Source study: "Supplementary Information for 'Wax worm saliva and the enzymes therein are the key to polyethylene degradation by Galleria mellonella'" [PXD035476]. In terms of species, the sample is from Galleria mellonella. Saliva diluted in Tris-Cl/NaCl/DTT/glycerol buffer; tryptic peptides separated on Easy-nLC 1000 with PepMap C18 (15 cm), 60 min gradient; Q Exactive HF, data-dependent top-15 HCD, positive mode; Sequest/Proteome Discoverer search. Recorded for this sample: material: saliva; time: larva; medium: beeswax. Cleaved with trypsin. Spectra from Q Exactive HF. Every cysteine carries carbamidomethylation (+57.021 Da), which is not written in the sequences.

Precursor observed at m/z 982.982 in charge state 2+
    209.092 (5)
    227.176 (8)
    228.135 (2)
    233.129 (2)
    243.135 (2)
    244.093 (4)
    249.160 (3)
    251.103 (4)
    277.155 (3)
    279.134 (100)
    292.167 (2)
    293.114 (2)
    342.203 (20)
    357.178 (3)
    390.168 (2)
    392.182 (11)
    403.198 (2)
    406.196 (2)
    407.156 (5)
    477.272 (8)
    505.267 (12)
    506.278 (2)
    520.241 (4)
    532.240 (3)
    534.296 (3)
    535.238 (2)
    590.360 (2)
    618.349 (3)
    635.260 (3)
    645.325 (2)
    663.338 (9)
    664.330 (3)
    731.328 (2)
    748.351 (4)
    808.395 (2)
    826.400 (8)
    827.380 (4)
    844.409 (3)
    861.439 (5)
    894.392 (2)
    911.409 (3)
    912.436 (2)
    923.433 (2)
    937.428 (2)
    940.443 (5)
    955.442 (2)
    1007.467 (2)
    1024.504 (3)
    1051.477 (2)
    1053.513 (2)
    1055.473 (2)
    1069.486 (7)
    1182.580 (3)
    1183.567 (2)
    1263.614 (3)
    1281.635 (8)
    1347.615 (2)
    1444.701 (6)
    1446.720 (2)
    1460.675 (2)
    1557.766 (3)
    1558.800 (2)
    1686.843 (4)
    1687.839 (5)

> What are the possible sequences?
ILDYINEYKEYLEPY
Posterior probability: 99%
Other contenders: none in contention

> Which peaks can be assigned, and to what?
227.176  b(2)
228.135  int(IN)
243.135  int(LE)
244.093  int(NE)
249.160  int(YI-CO)
277.155  int(YI)
279.134  y(2)
292.167  int(YK)
293.114  int(EY)
342.203  b(3)
357.178  int(INE)
390.168  y(3)-H2O
392.182  int(LDY)
406.196  int(EYL)
407.156  int(NEY)
477.272  a(4)
505.267  b(4)
520.241  int(YINE)
534.296  int(KEYL)
535.238  int(EYLE)
590.360  a(5)
618.349  b(5)
844.409  b(7)-NH3
861.439  b(7)
1007.467  b(8)-NH3
1024.504  b(8)
1263.614  b(10)-H2O
1281.635  b(10)
1347.615  y(10)
1444.701  b(11)
1686.843  b(13)
1687.839  b(13) iso1

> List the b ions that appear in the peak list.
b2, b3, b4, b5, b7, b8, b10, b11 and b13.

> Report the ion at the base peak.
Peak at m/z 279.134, assigned y(2): the last 2 residues (PY), charge 1+.

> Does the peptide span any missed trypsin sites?
Total missed: 1 (after K9).

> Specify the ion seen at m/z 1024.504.
Peak at m/z 1024.504, assigned b(8): the first 8 residues (ILDYINEY), charge 1+.